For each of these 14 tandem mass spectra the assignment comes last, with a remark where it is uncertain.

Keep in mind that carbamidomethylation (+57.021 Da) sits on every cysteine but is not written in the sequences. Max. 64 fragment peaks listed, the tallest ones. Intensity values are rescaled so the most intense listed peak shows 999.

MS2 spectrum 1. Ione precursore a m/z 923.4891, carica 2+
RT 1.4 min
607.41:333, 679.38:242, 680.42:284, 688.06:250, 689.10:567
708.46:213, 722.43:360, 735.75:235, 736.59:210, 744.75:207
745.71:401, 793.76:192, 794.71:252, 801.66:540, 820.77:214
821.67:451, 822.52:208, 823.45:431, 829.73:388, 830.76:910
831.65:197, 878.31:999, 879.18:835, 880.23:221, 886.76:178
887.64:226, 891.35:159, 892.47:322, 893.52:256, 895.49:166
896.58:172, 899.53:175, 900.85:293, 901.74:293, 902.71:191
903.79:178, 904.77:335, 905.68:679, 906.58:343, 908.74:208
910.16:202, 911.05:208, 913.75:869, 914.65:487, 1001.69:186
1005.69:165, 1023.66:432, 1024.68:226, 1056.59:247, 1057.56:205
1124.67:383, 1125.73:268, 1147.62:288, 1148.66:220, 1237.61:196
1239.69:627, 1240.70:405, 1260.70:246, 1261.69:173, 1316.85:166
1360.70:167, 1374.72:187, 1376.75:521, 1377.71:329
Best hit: ADAVLHDTP(ox)NILYFIK
Est. probability: 0.35
Alternative assignments: none of these 0.65
Precursor neutral mass: 1844.964 Da
Fragment assignments:
  607.41 b6
  689.10 y11^2
  722.43 b7
  745.71 y12^2
  823.45 b8
  830.76 y14^2
  1023.66 y8
  1024.68 y8 isotope
  1124.67 y9
  1125.73 y9 isotope
  1239.69 y10
  1240.70 y10 isotope
  1376.75 y11
  1377.71 y11 isotope

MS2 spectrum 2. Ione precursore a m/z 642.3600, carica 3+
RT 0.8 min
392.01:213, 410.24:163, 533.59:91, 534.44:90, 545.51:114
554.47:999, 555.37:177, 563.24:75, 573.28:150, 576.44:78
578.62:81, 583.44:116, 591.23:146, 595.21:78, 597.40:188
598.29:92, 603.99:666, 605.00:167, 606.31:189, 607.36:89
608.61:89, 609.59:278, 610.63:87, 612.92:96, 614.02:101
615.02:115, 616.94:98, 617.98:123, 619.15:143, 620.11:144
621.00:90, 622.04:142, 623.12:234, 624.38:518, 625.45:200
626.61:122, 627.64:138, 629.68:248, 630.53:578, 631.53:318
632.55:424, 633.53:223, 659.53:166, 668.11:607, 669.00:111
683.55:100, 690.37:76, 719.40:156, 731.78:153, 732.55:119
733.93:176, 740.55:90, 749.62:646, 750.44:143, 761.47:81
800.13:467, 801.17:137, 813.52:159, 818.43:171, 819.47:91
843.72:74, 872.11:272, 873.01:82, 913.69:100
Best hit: (+26)-VGGSTYQVPVEVRPVRR
Est. probability: 0.75
Alternative assignments: none of these 0.25
Precursor neutral mass: 1924.058 Da
Fragment assignments:
  554.47 y9^2
  573.28 b6-H2O
  591.23 b6
  603.99 y10^2
  622.04 b12^2
  668.11 y11^2
  683.55 y5
  719.40 b7
  749.62 y12^2
  800.13 y13^2
  818.43 b8
  819.47 b8 isotope
  843.72 y14^2
  872.11 y15^2

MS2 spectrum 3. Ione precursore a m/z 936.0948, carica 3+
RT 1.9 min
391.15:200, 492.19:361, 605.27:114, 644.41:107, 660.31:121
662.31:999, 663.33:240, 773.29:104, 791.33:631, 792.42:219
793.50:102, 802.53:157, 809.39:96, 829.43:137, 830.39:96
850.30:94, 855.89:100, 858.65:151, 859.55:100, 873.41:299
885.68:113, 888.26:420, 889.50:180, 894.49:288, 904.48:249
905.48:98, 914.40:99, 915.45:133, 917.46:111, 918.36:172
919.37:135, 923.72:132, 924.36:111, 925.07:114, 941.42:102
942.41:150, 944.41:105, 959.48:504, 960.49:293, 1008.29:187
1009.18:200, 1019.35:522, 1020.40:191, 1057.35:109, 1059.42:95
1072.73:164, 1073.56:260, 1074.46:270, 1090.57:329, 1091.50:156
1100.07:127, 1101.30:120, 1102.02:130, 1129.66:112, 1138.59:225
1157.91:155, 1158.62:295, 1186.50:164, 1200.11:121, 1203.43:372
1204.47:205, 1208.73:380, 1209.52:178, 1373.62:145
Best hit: GVCTLEDLADQ(deam)GIDDLADIEGLTDEK
Est. probability: 0.90
Mods: deamidation on Q11 | Theoretical neutral mass: 2805.2750 Da | Bonds covered: 14 of 25 | Precursor neutral mass: 2805.263 Da
Fragment assignments:
  391.15 y3
  492.19 y4
  605.27 y5
  660.31 b6
  662.31 y6
  663.33 y6 isotope
  773.29 y7-H2O
  791.33 y7
  792.42 y7 isotope
  802.53 y15^2 or b15^2
  888.26 b8
  894.49 b17^2
  904.48 y8
  905.48 y8 isotope
  924.36 y17^2
  941.42 b9-H2O
  959.48 b9
  960.49 b9 isotope
  1019.35 y9
  1020.40 y9 isotope
  1074.46 b10
  1090.57 y10
  1091.50 y10 isotope
  1138.59 y21^2
  1157.91 b22^2
  1203.43 y11 or b11
  1208.73 b23^2
  1373.62 b13

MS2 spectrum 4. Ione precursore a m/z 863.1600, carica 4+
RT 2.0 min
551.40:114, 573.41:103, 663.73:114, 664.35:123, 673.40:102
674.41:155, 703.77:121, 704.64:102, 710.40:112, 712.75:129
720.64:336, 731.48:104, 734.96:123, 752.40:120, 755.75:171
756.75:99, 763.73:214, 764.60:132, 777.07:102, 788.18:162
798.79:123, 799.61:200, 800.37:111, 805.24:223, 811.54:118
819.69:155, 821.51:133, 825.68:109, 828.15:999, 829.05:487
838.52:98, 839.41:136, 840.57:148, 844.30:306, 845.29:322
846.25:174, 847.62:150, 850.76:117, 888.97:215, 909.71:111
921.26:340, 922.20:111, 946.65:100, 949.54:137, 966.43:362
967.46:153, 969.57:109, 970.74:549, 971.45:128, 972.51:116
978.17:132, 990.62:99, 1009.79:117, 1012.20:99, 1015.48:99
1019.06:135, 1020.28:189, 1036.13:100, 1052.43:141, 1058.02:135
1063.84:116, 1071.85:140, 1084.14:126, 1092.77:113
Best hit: DQVDYMDVSTQQVVSVGASLIPFLEHDDANR at M+1
Est. probability: 0.45
Alternative assignments: DQVDYMDVSTQ(deam)QVVSVGASLIPFLEHDDANR 0.10; DQ(deam)VDYMDVSTQQVVSVGASLIPFLEHDDANR 0.10; none of these 0.35
Precursor neutral mass: 3448.611 Da (M+1 peak)
Fragment assignments for the leading candidate:
  720.64 y12^2
  752.40 b6
  828.15 y15^2
  921.26 y17^2
  966.43 b8
  967.46 b8 isotope
  969.57 y8
  970.74 y18^2
  1020.28 y19^2
  1084.14 y20^2

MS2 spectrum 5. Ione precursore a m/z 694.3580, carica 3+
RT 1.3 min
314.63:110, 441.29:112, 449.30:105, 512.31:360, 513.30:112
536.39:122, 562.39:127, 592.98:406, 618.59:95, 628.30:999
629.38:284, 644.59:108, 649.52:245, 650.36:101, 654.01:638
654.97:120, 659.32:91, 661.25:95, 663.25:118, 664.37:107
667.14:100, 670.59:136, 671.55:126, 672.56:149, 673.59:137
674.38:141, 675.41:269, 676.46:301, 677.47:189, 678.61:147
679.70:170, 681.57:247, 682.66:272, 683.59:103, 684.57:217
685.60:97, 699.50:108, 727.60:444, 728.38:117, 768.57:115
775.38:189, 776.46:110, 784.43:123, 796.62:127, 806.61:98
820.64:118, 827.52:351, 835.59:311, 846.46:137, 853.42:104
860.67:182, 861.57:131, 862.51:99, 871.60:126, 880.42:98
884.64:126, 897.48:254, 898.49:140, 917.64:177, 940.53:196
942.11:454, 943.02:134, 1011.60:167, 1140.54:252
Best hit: EVVNDNILPLQAFPN(deam)GSPR
Est. probability: 0.80
Alternative assignments: none of these 0.20
Precursor neutral mass: 2080.052 Da
Fragment assignments:
  592.98 y11^2
  618.59 b11^2
  628.30 y6
  629.38 y6 isotope
  649.52 y12^2
  654.01 b12^2
  727.60 b13^2
  775.38 y7
  776.46 y7 isotope
  784.43 b7
  820.64 y15^2
  846.46 y8
  880.42 b8-NH3
  897.48 b8
  898.49 b8 isotope

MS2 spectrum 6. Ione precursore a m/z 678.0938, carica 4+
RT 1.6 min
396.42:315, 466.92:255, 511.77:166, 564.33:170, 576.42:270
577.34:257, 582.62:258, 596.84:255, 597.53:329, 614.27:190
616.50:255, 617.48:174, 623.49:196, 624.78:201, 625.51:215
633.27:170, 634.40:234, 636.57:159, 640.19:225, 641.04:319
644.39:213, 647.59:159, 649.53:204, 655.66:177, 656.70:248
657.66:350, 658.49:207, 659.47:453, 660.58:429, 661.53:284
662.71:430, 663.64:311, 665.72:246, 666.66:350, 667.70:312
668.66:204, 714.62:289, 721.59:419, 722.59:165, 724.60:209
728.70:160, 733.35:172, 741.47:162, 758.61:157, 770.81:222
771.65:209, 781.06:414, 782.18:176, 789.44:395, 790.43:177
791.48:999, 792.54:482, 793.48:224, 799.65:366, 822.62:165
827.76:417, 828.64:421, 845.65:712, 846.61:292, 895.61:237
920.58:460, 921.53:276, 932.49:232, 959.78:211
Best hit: DLLAIHPDGEAVTIDEVEPASELFK at M+1
Est. probability: 0.99
Mods: none | Theoretical neutral mass: 2707.3592 Da | Bonds covered: 8 of 24 | Precursor neutral mass: 2708.346 Da (M+1 peak)
Fragment assignments:
  466.92 b9^2
  616.50 b12^2
  623.49 y5
  781.06 b15^2
  791.48 y7
  792.54 y7 isotope
  827.76 y23^3
  845.65 b16^2
  920.58 y8
  921.53 y8 isotope
  932.49 b9
  959.78 b18^2

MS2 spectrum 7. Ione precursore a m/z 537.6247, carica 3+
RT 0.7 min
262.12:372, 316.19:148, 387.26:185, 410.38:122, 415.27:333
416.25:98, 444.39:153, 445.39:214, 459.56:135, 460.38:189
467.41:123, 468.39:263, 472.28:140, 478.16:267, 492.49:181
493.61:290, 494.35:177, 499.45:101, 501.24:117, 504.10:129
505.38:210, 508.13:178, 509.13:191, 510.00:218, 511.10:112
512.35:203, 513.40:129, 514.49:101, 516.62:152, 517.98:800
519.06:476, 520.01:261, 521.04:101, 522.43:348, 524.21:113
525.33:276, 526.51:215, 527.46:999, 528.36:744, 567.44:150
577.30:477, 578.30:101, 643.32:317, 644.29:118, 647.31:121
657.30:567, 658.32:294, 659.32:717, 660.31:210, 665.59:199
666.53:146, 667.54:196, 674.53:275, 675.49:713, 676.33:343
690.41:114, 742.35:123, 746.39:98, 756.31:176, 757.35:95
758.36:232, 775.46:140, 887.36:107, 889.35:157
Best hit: KRP(ox)FYQVVVTDSR
Est. probability: 0.65
Alternative assignments: none of these 0.35
Precursor neutral mass: 1609.852 Da
Fragment assignments:
  262.12 y2
  468.39 b7^2
  478.16 y4
  517.98 b8^2
  567.44 b9^2
  577.30 y5
  578.30 y5 isotope
  675.49 b11^2
  775.46 y7

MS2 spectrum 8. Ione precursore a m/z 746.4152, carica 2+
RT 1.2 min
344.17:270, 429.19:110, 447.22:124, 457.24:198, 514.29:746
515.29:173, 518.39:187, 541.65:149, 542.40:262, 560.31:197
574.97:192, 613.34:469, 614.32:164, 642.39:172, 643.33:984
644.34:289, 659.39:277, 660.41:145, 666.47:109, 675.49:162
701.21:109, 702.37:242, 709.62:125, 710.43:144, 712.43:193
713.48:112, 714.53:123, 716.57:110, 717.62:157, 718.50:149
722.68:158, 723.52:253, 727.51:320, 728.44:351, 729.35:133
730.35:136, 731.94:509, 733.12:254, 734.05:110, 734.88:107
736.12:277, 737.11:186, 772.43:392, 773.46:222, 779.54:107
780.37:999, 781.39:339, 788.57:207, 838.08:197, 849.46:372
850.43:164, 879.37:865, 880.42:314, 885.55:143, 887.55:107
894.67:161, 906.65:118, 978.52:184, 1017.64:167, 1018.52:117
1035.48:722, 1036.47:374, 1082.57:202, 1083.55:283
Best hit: (+26)-IGFIGVVHPELER
Est. probability: 0.85
Alternative assignments: none of these 0.15
Mods: an acetaldehyde adduct on the N-terminus | Theoretical neutral mass: 1490.8245 Da | Bonds covered: 6 of 12 | Precursor neutral mass: 1490.816 Da
Fragment assignments:
  344.17 b3
  429.19 a4
  457.24 b4
  514.29 b5
  515.29 b5 isotope
  518.39 y9^2
  574.97 y10^2
  613.34 b6
  614.32 b6 isotope
  643.33 y5
  644.34 y5 isotope
  712.43 b7
  713.48 b7 isotope
  780.37 y6
  781.39 y6 isotope
  849.46 b8
  850.43 b8 isotope
  879.37 y7
  880.42 y7 isotope
  978.52 y8
  1035.48 y9
  1036.47 y9 isotope

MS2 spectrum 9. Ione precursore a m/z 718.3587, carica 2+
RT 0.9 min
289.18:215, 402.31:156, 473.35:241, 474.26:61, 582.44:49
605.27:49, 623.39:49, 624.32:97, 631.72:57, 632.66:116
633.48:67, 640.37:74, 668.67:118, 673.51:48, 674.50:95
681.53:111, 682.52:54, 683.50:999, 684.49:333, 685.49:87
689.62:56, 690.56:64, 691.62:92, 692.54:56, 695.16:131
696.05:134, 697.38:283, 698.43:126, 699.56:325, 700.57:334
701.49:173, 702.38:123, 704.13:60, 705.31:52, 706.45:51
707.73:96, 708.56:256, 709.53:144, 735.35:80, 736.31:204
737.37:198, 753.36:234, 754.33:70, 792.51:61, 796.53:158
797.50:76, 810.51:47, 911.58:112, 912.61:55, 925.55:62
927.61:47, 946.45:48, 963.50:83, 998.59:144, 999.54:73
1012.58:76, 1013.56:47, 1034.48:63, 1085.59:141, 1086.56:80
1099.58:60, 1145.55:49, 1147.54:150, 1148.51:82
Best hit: unknown
Precursor neutral mass: 1434.703 Da

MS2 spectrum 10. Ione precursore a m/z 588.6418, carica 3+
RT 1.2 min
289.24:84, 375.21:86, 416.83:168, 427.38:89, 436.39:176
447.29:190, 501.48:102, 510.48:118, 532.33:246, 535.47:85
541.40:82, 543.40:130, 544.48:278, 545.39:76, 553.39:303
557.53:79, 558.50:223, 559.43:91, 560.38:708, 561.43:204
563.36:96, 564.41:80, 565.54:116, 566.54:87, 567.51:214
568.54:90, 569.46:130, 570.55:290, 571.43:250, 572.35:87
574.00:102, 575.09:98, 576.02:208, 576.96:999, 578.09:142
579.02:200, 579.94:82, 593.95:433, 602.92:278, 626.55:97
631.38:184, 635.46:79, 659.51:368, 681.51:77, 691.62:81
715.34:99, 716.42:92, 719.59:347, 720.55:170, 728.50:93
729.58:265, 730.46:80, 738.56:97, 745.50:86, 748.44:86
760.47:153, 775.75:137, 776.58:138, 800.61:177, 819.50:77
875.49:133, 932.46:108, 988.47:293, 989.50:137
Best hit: (+26)-VYSGVVNSGDTVLNSVK
Est. probability: 0.80
Alternative assignments: none of these 0.20
Precursor neutral mass: 1762.904 Da
Fragment assignments:
  289.24 b2
  416.83 b8^2
  447.29 y4
  510.48 y10^2
  532.33 b5
  544.48 b11-H2O^2
  553.39 b11^2
  560.38 y5
  561.43 y5 isotope
  567.51 y11^2
  593.95 b12-H2O^2
  602.92 b12^2
  631.38 b6
  659.51 y6 or b13^2
  738.56 y15^2
  745.50 b7
  760.47 y7
  800.61 b16-H2O^2
  875.49 y8
  932.46 y9

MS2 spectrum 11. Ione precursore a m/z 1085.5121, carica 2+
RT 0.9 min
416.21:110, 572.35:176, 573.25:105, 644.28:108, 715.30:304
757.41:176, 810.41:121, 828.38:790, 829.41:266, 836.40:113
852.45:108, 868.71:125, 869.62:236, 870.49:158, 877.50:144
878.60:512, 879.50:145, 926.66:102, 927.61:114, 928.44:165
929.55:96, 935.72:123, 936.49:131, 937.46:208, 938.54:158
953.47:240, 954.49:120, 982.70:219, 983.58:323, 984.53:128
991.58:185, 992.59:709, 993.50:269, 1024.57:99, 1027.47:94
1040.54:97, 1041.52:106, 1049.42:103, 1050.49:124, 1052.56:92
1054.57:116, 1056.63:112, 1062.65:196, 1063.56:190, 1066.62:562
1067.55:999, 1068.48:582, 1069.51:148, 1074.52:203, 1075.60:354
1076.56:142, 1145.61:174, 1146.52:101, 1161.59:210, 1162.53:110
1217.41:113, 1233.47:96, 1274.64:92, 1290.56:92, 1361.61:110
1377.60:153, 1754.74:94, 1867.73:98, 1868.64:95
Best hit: no confident match
Precursor neutral mass: 2169.010 Da

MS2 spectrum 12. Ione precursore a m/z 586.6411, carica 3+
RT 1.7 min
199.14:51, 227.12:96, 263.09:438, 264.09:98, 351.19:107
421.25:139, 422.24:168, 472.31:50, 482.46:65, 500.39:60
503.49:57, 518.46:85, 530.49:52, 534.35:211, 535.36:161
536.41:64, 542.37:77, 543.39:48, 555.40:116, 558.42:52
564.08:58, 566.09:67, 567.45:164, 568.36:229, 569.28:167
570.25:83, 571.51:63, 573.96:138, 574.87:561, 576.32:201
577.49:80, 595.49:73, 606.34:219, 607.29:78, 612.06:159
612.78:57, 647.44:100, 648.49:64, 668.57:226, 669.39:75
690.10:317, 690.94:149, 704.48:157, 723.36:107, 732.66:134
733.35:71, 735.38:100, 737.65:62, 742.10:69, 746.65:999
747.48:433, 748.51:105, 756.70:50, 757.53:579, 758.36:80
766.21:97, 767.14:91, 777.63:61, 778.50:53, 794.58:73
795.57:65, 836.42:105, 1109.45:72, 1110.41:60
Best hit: LLSN(deam)FFAQTEALAFGK
Est. probability: 0.95
Mods: deamidation on N4 | Theoretical neutral mass: 1756.9036 Da | Bonds covered: 9 of 15 | Precursor neutral mass: 1756.901 Da
Fragment assignments:
  199.14 a2
  227.12 b2
  351.19 y3
  422.24 y4
  518.46 y10^2
  535.36 y5
  536.41 y5 isotope
  576.32 b5
  577.49 b5 isotope
  606.34 y6
  607.29 y6 isotope
  704.48 b13^2
  723.36 b6
  735.38 y7
  757.53 y14-H2O^2
  836.42 y8

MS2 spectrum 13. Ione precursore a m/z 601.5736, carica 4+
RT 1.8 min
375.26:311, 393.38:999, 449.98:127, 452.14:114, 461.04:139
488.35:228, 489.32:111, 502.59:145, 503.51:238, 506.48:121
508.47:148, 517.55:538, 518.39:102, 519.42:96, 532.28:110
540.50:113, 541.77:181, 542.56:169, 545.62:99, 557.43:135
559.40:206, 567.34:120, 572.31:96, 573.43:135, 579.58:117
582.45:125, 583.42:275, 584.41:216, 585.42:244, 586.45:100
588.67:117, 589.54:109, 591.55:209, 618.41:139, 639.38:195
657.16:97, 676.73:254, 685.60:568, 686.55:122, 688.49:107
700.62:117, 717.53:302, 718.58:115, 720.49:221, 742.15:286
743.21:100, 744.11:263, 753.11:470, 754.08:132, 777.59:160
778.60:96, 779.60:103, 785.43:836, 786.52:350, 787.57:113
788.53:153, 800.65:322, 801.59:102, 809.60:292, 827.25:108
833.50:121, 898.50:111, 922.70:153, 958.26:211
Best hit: FKESVESILGETLALPEALAER at M+1
Est. probability: 0.99
Mods: none | Theoretical neutral mass: 2401.2741 Da | Bonds covered: 11 of 21 | Precursor neutral mass: 2402.265 Da (M+1 peak)
Fragment assignments:
  375.26 y3
  393.38 y7^2
  461.04 b8^2
  488.35 y4
  517.55 b9^2
  559.40 y5
  657.16 y12^2
  685.60 y13^2
  688.49 y6
  717.53 b13^2
  720.49 b6
  742.15 y14^2
  753.11 b14^2
  785.43 y7
  786.52 y7 isotope
  800.65 b15-H2O^2
  809.60 b15^2
  898.50 y8
  922.70 b17^2
  958.26 b18^2

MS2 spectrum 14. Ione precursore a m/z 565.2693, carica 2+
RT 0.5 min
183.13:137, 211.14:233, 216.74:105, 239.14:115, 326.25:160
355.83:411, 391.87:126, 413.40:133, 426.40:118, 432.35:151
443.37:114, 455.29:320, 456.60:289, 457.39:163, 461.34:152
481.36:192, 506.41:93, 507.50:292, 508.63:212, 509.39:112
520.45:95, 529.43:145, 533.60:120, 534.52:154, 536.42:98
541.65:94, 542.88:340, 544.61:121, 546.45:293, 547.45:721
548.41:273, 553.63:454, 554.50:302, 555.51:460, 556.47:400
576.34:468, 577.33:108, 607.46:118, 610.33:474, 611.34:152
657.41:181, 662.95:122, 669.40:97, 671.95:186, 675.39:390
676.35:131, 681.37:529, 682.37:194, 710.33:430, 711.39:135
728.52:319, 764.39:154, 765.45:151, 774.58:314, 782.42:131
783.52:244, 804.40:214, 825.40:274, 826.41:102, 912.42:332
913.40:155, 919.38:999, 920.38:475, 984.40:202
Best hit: (+26)-LADEVDENAK
Est. probability: 0.70
Alternative assignments: none of these 0.30
Precursor neutral mass: 1128.524 Da
Fragment assignments:
  183.13 a2
  211.14 b2
  326.25 b3
  455.29 b4
  461.34 y4
  536.42 b5-H2O
  576.34 y5
  577.33 y5 isotope
  657.41 y6-H2O
  669.40 b6
  675.39 y6
  676.35 y6 isotope
  804.40 y7
  912.42 b8
  913.40 b8 isotope
  919.38 y8
  920.38 y8 isotope

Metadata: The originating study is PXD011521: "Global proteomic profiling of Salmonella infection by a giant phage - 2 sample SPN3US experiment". The proteins had been digested by trypsin. Instrument of acquisition: LTQ Orbitrap Velos. Fragment tolerance: 0.5 m/z.